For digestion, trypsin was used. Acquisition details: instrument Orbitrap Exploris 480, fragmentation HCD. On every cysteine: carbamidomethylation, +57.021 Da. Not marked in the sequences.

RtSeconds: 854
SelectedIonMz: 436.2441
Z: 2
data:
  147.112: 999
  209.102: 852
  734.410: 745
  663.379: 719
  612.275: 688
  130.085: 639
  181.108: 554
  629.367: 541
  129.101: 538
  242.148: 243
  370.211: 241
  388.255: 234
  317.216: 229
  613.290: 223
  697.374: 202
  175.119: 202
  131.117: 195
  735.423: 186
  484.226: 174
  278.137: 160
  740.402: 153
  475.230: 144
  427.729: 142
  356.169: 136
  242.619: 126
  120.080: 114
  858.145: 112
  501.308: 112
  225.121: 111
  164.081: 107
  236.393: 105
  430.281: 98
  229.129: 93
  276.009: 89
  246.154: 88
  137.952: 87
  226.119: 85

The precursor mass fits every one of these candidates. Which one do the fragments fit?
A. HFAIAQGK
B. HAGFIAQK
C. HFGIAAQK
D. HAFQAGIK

D, which is HAFQAGIK.

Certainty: near certain, 98%
Ions assigned: 147.112 (y1); 209.102 (b2); 734.410 (y7); 663.379 (y6); 130.085 (y1-NH3); 181.108 (a2); 129.101 (y1-H2O); 242.148 (internal AGI); 388.255 (y4); 317.216 (y3); 484.226 (b4); 278.137 (b5++); 427.729 (p-NH3++); 356.169 (b3); 242.619 (b4++); 120.080 (immonium F)